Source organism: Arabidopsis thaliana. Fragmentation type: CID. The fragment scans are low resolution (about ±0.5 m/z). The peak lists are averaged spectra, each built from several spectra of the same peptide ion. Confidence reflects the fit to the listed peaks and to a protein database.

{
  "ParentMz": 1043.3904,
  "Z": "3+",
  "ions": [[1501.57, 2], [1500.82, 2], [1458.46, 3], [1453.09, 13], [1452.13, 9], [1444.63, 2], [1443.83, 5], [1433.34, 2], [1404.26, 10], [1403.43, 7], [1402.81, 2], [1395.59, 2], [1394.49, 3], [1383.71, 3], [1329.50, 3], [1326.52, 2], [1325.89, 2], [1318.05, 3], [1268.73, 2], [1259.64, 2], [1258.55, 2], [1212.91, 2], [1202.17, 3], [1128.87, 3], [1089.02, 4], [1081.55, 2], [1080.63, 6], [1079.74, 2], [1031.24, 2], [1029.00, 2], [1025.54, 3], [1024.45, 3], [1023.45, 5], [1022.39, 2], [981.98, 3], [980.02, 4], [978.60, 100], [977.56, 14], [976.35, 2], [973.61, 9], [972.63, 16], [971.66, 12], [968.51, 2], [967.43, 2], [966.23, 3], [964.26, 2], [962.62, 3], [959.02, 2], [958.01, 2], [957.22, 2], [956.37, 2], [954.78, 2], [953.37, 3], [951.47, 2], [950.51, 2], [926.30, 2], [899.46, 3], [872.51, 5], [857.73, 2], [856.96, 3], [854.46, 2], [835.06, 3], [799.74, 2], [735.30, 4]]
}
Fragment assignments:
| m/z | ion |
|---|---|
| 872.51 | y7 |
| 856.96 | y14++ |
| 953.37 | b8 |
| 1383.71 | y23-H3PO4++ |
| 1452.13 | y24-H3PO4++ |
Call: (me2)-VHDDDEDVS(ph)S(ph)EDENETHN(deam)SNAVYYK(me2)
Match probability: 60%
Also possible: (me2)-VHDDDEDVS(ph)S(ph)EDEN(deam)ETHNSNAVYYK(me2), 25%
Protein match: Nitrate reductase [NADH] 2 (NIA2, P11035)
Position in protein: 54-78
Taxon: Arabidopsis thaliana